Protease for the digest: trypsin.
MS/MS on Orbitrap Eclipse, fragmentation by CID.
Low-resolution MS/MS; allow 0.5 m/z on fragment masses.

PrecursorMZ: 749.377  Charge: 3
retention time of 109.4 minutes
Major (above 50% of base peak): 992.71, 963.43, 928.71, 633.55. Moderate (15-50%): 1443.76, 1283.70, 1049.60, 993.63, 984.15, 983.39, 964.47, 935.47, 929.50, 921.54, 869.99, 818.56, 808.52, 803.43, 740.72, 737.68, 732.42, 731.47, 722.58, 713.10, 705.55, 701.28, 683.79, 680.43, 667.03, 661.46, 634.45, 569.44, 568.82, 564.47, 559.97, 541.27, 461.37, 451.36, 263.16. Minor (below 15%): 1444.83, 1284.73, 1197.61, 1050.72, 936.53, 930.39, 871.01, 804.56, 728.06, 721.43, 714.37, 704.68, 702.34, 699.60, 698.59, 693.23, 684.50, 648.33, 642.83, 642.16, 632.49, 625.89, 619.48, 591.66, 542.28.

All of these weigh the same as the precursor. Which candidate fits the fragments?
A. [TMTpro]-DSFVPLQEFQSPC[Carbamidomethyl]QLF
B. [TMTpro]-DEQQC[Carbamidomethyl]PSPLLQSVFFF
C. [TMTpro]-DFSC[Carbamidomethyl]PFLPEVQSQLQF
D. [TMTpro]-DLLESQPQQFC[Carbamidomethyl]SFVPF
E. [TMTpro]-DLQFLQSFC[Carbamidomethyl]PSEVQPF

Best fit: E
Matching b and y ions: 2 for A, 0 for B, 0 for C, 1 for D and 11 for E.

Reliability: 0.99
Ion assignments:
* 263.16 = y2
* 803.43 = y7
* 963.43 = y8
* 1197.61 = y10
* 661.46 = b3
* 808.52 = b4
* 921.54 = b5
* 1049.60 = b6
* 1283.70 = b8
* 642.83 = b8^2+
* 1443.76 = b9
* 722.58 = b9^2+
* 928.71 = b13^2+
* 992.71 = b14^2+
* 633.55 = b8-H2O^2+
* 869.99 = b12-H2O^2+
* 804.56 = y7 iso1
* 964.47 = y8 iso1
* 1050.72 = b6 iso1
* 1284.73 = b8 iso1
* 1444.83 = b9 iso1